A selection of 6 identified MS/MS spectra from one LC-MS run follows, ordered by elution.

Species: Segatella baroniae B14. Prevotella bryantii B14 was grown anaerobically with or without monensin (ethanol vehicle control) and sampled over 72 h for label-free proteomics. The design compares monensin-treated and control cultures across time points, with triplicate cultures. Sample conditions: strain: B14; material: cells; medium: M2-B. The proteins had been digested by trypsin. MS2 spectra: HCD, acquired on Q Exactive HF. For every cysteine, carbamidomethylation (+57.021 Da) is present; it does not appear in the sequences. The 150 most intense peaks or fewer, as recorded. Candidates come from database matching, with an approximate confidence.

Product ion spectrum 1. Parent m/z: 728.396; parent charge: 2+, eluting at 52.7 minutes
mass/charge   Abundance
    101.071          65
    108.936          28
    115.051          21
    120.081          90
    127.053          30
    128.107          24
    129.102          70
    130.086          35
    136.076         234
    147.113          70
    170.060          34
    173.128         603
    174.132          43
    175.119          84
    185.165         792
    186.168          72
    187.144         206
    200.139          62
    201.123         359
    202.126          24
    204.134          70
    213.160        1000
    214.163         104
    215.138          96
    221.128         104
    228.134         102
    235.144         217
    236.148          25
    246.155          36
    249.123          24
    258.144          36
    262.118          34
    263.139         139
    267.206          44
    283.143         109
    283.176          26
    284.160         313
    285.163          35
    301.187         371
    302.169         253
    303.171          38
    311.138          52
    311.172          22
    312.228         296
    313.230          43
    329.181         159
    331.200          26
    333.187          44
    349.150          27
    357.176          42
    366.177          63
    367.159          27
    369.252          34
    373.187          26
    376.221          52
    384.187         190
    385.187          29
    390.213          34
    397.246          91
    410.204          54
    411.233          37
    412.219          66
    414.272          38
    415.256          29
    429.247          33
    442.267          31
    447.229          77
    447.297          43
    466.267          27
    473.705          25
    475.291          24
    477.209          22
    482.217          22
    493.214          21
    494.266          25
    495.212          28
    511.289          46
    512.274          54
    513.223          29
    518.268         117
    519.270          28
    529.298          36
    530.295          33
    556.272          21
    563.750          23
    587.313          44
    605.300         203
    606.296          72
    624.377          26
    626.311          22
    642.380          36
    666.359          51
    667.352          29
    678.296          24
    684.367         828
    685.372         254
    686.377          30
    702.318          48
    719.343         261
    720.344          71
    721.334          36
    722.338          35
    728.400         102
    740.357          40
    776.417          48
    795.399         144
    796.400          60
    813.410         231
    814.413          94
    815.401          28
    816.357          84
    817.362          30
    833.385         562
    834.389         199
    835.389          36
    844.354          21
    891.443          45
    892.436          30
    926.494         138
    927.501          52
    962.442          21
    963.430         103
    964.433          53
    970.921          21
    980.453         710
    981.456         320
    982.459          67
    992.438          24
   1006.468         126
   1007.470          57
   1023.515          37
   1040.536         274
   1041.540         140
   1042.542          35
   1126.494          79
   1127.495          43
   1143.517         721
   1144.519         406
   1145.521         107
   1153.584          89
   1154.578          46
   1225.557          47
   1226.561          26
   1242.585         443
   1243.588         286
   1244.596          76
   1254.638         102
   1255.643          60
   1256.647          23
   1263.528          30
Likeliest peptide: TVTINIEPGTQPGK as its M+1 isotope (confidence 99%)
PTMs: none; Intensity explained: 34%; Bonds covered: 12 of 13; Measured neutral mass: 1454.777 Da (M+1 peak)
Interpreted peaks: 101.071 Imm-Q | 129.102 y1-H2O | 130.086 y1-NH3 | 147.113 y1 | 173.128 a2 | 174.132 a2 iso1 | 201.123 b2 | 202.126 b2 iso1 | 204.134 y2 | 283.176 y3-H2O | 284.160 b3-H2O | 285.163 b3-H2O iso1 | 301.187 y3 | 302.169 b3 | 303.171 b3 iso1 | 311.172 internal TIN-H2O | 329.181 internal TIN | 357.176 internal NIE | 384.187 internal PGTQ | 385.187 internal PGTQ iso1 | 397.246 b4-H2O | 411.233 y4-H2O | 412.219 y4-NH3 | 415.256 b4 | 429.247 y4 | 442.267 internal TINI | 511.289 b5-H2O | 512.274 b5-NH3 | 529.298 b5 | 530.295 y5 | 587.313 y6 | 624.377 b6-H2O | 642.380 b6 | 666.359 y7-H2O | 684.367 y7 | 685.372 y7 iso1 | 686.377 y7 iso2 | 795.399 y8-H2O | 796.400 y8-H2O iso1 | 813.410 y8 | 814.413 y8 iso1 | 926.494 y9 | 927.501 y9 iso1 | 1023.515 y10-NH3 | 1040.536 y10 | 1041.540 y10 iso1 | 1042.542 y10 iso2

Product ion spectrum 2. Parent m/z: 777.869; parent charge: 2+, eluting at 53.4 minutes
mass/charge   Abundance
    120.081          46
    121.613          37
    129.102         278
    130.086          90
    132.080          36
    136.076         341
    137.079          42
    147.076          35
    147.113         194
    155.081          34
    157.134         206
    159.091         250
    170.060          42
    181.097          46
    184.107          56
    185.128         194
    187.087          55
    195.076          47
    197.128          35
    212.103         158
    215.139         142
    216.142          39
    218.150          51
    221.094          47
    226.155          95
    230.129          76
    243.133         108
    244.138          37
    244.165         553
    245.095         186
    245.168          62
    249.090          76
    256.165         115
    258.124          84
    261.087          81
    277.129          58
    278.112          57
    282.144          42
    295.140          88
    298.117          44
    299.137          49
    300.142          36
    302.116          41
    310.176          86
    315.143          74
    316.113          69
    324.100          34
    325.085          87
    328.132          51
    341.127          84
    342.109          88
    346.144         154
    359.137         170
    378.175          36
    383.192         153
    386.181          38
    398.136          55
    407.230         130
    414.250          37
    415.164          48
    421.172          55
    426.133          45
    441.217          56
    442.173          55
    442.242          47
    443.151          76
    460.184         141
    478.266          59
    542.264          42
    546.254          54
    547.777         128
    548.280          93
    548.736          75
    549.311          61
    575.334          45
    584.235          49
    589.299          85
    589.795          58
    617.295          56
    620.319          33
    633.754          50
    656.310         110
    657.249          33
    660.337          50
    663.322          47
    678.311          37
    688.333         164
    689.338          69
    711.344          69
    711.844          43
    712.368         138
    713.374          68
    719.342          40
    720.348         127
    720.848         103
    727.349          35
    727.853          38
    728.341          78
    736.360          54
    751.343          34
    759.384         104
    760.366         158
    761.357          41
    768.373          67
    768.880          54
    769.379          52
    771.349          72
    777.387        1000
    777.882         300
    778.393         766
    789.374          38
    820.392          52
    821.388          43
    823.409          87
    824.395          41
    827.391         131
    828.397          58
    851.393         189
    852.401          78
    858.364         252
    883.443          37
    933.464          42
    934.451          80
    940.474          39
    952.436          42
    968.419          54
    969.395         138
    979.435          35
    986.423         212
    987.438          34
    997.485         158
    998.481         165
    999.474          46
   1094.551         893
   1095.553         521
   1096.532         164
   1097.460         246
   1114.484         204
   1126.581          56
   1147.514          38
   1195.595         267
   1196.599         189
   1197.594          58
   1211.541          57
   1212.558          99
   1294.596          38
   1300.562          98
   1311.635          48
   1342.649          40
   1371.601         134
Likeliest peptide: NPM(ox)TPGIDYAAYPK as its M+1 isotope (confidence 99%)
PTMs: oxidation on M3; Intensity explained: 43%; Bonds covered: 13 of 13; Measured neutral mass: 1553.723 Da (M+1 peak)
Interpreted peaks: 129.102 y1-H2O | 130.086 y1-NH3 | 136.076 Imm-Y | 137.079 Imm-Y iso1 | 147.113 y1 | 184.107 a2 | 195.076 b2-NH3 | 212.103 b2 | 226.155 y2-H2O | 244.165 y2 | 245.168 y2 iso1 | 295.140 b3-CH4SO | 328.132 internal PM(ox)T-H2O | 341.127 b3-H2O | 342.109 b3-NH3 | 346.144 internal PM(ox)T | 359.137 b3 | 383.192 internal PGID | 407.230 y3 | 421.172 internal DYAA | 442.173 b4-H2O | 443.151 b4-NH3 | 460.184 b4 | 478.266 y4 | 546.254 internal PGIDY | 547.777 y10++ | 548.280 y10++ iso1 | 549.311 y5 | 589.299 y11-H2O++ | 589.795 y11-H2O++ iso1 | 617.295 internal PGIDYA | 711.344 y13-H2O++ | 711.844 y13-H2O++ iso1 | 712.368 y6 | 713.374 y6 iso1 | 720.348 y13++ | 720.848 y13++ iso1 | 727.349 b7 | 768.373 precursor-H2O++ | 768.880 precursor-H2O++ iso1 | 769.379 precursor-H2O++ iso2 | 827.391 y7 | 828.397 y7 iso1 | 940.474 y8 | 997.485 y9 | 998.481 y9 iso1 | 1094.551 y10 | 1095.553 y10 iso1 | 1147.514 b11 | 1195.595 y11 | 1196.599 y11 iso1 | 1197.594 y11 iso2 | 1342.649 y12

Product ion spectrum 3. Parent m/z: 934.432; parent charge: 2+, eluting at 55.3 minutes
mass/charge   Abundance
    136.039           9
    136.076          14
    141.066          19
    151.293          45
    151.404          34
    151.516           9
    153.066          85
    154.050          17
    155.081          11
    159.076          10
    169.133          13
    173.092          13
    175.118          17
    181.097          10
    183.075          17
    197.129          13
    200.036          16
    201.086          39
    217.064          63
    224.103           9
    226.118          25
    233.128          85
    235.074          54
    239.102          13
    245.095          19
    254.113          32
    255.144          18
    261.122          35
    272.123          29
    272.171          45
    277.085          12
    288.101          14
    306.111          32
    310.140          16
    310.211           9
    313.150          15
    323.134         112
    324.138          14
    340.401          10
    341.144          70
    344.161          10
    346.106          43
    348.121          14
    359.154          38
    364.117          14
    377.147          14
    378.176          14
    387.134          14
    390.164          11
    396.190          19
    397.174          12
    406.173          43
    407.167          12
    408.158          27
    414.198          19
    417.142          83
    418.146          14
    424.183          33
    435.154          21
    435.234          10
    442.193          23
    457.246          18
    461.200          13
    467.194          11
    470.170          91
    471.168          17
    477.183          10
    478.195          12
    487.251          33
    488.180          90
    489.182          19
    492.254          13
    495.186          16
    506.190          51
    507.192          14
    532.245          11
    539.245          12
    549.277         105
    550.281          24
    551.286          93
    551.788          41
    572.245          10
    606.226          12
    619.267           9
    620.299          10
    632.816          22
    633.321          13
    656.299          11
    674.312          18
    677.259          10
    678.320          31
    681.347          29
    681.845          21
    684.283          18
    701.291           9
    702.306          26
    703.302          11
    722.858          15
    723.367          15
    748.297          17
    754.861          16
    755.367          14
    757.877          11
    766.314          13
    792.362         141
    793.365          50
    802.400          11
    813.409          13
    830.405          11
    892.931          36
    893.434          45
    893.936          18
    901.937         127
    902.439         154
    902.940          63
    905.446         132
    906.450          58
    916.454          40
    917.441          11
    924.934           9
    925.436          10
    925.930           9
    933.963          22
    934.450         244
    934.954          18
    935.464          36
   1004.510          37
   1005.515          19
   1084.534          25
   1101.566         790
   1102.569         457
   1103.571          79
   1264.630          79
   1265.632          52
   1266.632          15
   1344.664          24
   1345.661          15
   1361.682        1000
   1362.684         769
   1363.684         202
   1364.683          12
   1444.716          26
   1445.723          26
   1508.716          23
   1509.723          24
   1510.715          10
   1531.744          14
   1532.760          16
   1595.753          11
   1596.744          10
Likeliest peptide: EAASM(ox)PYPVINEGGYPR as its M+1 isotope (confidence 90%)
PTMs: oxidation on M5; Intensity explained: 78%; Bonds covered: 15 of 16; Measured neutral mass: 1866.849 Da (M+1 peak)
Interpreted peaks: 136.076 Imm-Y | 141.066 internal AS-H2O | 159.076 internal AS | 169.133 internal PV-CO | 173.092 a2 | 175.118 y1 | 183.075 b2-H2O | 197.129 internal PV | 201.086 b2 | 217.064 internal SM(ox)-H2O | 233.128 internal PY-CO | 235.074 internal SM(ox) | 245.095 internal M(ox)P | 254.113 b3-H2O | 255.144 y2-NH3 | 261.122 internal PY | 272.123 b3 | 272.171 y2 | 288.101 internal ASM(ox)-H2O | 306.111 internal ASM(ox) | 310.211 internal PVI | 341.144 b4-H2O | 359.154 b4 | 377.147 internal AASM(ox) | 408.158 internal M(ox)PY | 414.198 internal INEG | 435.234 y3 | 442.193 b5-CH4SO | 457.246 internal PYPV | 478.195 a5 | 488.180 b5-H2O | 489.182 b5-H2O iso1 | 492.254 y4 | 495.186 internal SM(ox)PY | 506.190 b5 | 507.192 b5 iso1 | 532.245 y5-NH3 | 539.245 b6-CH4SO | 549.277 y5 | 550.281 y5 iso1 | 551.286 y10++ | 551.788 y10++ iso1 | 632.816 y11++ | 633.321 y11++ iso1 | 678.320 y6 | 681.347 y12++ | 681.845 y12++ iso1 | 702.306 b7-CH4SO | 722.858 y13-CH4SO++ | 748.297 b7-H2O | 754.861 y13++ | 755.367 y13++ iso1 | 792.362 y7 | 793.365 y7 iso1 | 901.937 precursor-CH4SO++ | 902.439 precursor-CH4SO++ iso1 | 902.940 precursor-CH4SO++ iso2 | 905.446 y8 | 906.450 y8 iso1 | 924.934 precursor-H2O++ | 925.436 precursor-H2O++ iso1 | 925.930 precursor-H2O++ iso2 | 1004.510 y9 | 1005.515 y9 iso1 | 1084.534 y10-NH3 | 1101.566 y10 | 1102.569 y10 iso1 | 1103.571 y10 iso2 | 1264.630 y11 | 1265.632 y11 iso1 | 1266.632 y11 iso2 | 1344.664 y12-NH3 | 1345.661 y12-NH3 iso1 | 1361.682 y12 | 1362.684 y12 iso1 | 1363.684 y12 iso2 | 1364.683 y12 iso3 | 1444.716 y13-CH4SO | 1445.723 y13-CH4SO iso1 | 1508.716 y13 | 1509.723 y13 iso1 | 1510.715 y13 iso2 | 1531.744 y14-CH4SO | 1532.760 y14-CH4SO iso1 | 1595.753 y14 | 1596.744 y14 iso1

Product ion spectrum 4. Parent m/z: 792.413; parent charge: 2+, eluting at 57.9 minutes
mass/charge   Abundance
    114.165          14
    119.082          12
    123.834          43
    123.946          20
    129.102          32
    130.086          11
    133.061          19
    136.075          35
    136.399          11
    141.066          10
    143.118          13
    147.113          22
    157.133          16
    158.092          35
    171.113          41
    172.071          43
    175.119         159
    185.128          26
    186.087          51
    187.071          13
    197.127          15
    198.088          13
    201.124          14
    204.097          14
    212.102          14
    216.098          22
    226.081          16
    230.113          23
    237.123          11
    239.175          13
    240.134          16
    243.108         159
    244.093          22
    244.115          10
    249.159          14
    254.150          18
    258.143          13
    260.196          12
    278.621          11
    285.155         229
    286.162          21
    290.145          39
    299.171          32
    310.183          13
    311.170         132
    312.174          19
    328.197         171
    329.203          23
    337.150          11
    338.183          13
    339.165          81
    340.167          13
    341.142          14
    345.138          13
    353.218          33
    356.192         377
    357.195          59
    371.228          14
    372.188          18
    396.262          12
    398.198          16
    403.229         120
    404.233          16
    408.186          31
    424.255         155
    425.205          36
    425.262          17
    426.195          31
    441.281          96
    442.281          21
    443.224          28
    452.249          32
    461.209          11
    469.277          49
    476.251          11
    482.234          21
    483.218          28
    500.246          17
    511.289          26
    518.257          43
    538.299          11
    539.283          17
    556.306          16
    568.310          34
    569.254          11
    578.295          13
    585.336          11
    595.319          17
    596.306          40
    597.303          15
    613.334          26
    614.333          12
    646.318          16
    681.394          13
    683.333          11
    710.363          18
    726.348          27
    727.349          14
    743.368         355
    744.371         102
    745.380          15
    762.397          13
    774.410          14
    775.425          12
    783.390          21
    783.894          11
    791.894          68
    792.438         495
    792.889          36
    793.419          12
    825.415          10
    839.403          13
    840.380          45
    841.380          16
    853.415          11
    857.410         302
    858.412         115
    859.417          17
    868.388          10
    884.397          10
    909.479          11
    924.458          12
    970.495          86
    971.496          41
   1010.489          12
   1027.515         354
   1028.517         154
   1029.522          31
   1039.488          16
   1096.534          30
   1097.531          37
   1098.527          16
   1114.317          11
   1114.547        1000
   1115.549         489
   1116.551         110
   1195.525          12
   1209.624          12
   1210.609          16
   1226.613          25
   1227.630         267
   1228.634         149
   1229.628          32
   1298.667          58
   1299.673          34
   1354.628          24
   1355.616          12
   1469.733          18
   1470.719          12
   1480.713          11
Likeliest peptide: IGNAISGINPQDIDR as its M+1 isotope (confidence 99%)
PTMs: none; Intensity explained: 75%; Bonds covered: 14 of 14; Measured neutral mass: 1582.811 Da (M+1 peak)
Interpreted peaks: 143.118 a2 | 157.133 internal AI-CO | 158.092 y1-NH3 | 171.113 b2 | 172.071 internal GN | 175.119 y1 | 185.128 internal AI | 186.087 internal NA | 201.124 internal IS | 212.102 internal NP | 216.098 internal QD-CO | 240.134 internal ISG-H2O | 243.108 internal GNA | 244.093 internal QD | 244.115 internal GNA iso1 | 258.143 internal ISG | 285.155 b3 | 290.145 y2 | 299.171 internal NAI | 328.197 a4 | 329.203 a4 iso1 | 338.183 b4-H2O | 339.165 b4-NH3 | 340.167 b4-NH3 iso1 | 341.142 internal PQD | 356.192 b4 | 357.195 b4 iso1 | 371.228 internal ISGI | 372.188 internal SGIN | 403.229 y3 | 404.233 y3 iso1 | 441.281 a5 | 442.281 a5 iso1 | 452.249 b5-NH3 | 469.277 b5 | 500.246 y4-H2O | 518.257 y4 | 538.299 b6-H2O | 539.283 b6-NH3 | 556.306 b6 | 569.254 internal PQDID | 585.336 a7 | 595.319 b7-H2O | 596.306 b7-NH3 | 613.334 b7 | 614.333 b7 iso1 | 646.318 y5 | 726.348 y6-NH3 | 727.349 y6-NH3 iso1 | 743.368 y6 | 744.371 y6 iso1 | 745.380 y6 iso2 | 839.403 y7-H2O | 840.380 y7-NH3 | 841.380 y7-NH3 iso1 | 857.410 y7 | 858.412 y7 iso1 | 859.417 y7 iso2 | 970.495 y8 | 971.496 y8 iso1 | 1010.489 y9-NH3 | 1027.515 y9 | 1028.517 y9 iso1 | 1029.522 y9 iso2 | 1096.534 y10-H2O | 1097.531 y10-NH3 | 1098.527 y10-NH3 iso1 | 1114.547 y10 | 1115.549 y10 iso1 | 1116.551 y10 iso2 | 1209.624 y11-H2O | 1210.609 y11-NH3 | 1227.630 y11 | 1228.634 y11 iso1 | 1229.628 y11 iso2 | 1298.667 y12 | 1299.673 y12 iso1 | 1469.733 y14

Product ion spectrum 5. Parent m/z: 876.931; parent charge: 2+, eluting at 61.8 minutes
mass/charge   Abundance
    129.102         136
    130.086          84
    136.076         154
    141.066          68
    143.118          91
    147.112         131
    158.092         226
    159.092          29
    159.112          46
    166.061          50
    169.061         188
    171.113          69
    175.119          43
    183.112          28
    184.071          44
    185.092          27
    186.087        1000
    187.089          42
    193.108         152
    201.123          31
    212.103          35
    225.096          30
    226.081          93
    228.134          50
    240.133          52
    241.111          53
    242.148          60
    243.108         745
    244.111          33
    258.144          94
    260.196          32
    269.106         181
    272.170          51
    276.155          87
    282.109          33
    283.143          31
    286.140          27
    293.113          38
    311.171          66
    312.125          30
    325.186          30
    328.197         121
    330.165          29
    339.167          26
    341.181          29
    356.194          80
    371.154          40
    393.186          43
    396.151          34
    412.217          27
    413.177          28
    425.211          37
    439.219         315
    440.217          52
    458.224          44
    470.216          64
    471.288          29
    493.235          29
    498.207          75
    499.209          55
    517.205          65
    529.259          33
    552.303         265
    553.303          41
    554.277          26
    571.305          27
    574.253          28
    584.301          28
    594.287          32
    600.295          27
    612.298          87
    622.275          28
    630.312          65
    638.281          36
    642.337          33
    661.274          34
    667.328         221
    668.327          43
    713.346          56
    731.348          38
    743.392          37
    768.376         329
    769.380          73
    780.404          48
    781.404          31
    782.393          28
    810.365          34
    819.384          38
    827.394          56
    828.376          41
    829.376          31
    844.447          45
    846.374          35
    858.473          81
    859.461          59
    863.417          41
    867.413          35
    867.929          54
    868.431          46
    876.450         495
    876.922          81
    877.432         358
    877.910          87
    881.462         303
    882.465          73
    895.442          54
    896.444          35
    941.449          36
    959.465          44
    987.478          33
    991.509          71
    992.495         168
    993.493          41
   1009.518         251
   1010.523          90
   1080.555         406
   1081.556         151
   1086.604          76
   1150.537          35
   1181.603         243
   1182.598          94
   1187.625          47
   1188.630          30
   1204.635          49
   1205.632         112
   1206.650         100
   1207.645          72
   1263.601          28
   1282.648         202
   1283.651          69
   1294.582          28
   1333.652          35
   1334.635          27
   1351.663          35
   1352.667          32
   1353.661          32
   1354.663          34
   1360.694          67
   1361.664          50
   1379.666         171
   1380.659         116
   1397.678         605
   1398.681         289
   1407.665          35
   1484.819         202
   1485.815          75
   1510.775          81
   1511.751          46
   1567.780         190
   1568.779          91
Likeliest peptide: NAGIS(fo)TTAQLTDIYEK (confidence 90%)
PTMs: formylation on S5; Intensity explained: 61%; Bonds covered: 14 of 15; Measured neutral mass: 1751.847 Da
Interpreted peaks: 129.102 y1-H2O | 130.086 y1-NH3 | 136.076 Imm-Y | 143.118 internal GI-CO | 147.112 y1 | 158.092 a2 | 169.061 b2-NH3 | 171.113 internal GI | 186.087 b2 | 187.089 b2 iso1 | 225.096 b3-H2O | 226.081 b3-NH3 | 242.148 internal QL | 243.108 b3 | 244.111 b3 iso1 | 258.144 y2-H2O | 276.155 y2 | 286.140 internal GIS(fo) | 293.113 internal YE | 328.197 a4 | 330.165 internal IS(fo)T | 339.167 b4-NH3 | 356.194 b4 | 439.219 y3 | 458.224 internal QLTD | 552.303 y4 | 553.303 y4 iso1 | 667.328 y5 | 668.327 y5 iso1 | 768.376 y6 | 769.380 y6 iso1 | 867.929 precursor-H2O++ | 868.431 precursor-H2O++ iso1 | 881.462 y7 | 882.465 y7 iso1 | 991.509 y8-H2O | 992.495 y8-NH3 | 993.493 y8-NH3 iso1 | 1009.518 y8 | 1010.523 y8 iso1 | 1080.555 y9 | 1081.556 y9 iso1 | 1181.603 y10 | 1182.598 y10 iso1 | 1282.648 y11 | 1283.651 y11 iso1 | 1379.666 y12-H2O | 1380.659 y12-H2O iso1 | 1397.678 y12 | 1398.681 y12 iso1 | 1567.780 y14 | 1568.779 y14 iso1

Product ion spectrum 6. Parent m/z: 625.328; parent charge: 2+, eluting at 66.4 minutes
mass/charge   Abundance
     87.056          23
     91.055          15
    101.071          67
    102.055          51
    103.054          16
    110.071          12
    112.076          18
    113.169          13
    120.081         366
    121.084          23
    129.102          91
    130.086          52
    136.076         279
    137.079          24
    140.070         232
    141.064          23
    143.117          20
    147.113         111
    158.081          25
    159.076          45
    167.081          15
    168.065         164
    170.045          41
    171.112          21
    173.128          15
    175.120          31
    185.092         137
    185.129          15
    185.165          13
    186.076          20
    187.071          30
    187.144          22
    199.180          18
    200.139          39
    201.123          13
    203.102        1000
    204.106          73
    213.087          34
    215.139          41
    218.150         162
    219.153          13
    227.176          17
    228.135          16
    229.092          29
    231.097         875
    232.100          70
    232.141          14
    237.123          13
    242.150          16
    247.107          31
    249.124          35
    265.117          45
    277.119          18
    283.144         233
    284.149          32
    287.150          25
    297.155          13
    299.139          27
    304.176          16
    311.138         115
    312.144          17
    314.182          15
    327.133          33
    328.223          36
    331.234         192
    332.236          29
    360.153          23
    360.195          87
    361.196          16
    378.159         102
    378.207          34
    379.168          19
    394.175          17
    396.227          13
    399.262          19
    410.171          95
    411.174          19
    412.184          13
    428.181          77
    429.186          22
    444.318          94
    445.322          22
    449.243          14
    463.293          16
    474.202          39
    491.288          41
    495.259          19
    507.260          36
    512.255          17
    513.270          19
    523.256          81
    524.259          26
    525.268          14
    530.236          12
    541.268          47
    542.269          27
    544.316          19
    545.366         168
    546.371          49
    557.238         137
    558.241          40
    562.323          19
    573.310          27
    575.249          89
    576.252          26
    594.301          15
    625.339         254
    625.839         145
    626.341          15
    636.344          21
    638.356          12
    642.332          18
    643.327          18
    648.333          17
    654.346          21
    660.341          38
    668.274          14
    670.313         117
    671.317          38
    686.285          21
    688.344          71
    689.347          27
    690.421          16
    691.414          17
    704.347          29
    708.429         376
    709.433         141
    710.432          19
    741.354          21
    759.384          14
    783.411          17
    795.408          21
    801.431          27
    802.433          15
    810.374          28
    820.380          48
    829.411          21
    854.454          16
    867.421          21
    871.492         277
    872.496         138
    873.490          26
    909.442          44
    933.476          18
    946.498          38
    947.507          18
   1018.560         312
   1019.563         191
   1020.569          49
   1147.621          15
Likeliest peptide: TEFYYTIIAK as its M+1 isotope (confidence 99%)
PTMs: none; Intensity explained: 67%; Bonds covered: 8 of 9; Measured neutral mass: 1248.641 Da (M+1 peak)
Interpreted peaks: 102.055 Imm-E | 120.081 Imm-F | 121.084 Imm-F iso1 | 129.102 y1-H2O | 130.086 y1-NH3 | 136.076 Imm-Y | 137.079 Imm-Y iso1 | 147.113 y1 | 185.129 internal IA | 187.144 internal TI-CO | 199.180 internal II-CO | 200.139 y2-H2O | 201.123 y2-NH3 | 203.102 a2 | 204.106 a2 iso1 | 213.087 b2-H2O | 215.139 internal TI | 218.150 y2 | 219.153 y2 iso1 | 227.176 internal II | 231.097 b2 | 232.100 b2 iso1 | 237.123 internal YT-CO | 247.107 internal YT-H2O | 249.124 internal EF-CO | 265.117 internal YT | 277.119 internal EF | 283.144 internal FY-CO | 284.149 internal FY-CO iso1 | 299.139 internal YY-CO | 311.138 internal FY | 312.144 internal FY iso1 | 327.133 internal YY | 328.223 internal TII | 331.234 y3 | 332.236 y3 iso1 | 360.153 b3-H2O | 399.262 internal TIIA | 410.171 internal YYT-H2O | 411.174 internal YYT-H2O iso1 | 428.181 internal YYT | 429.186 internal YYT iso1 | 444.318 y4 | 445.322 y4 iso1 | 474.202 internal FYY | 491.288 internal YTII | 541.268 internal YYTI | 542.269 internal YYTI iso1 | 545.366 y5 | 546.371 y5 iso1 | 575.249 internal FYYT | 576.252 internal FYYT iso1 | 686.285 b5-H2O | 690.421 y6-H2O | 708.429 y6 | 709.433 y6 iso1 | 710.432 y6 iso2 | 871.492 y7 | 872.496 y7 iso1 | 1018.560 y8 | 1019.563 y8 iso1 | 1020.569 y8 iso2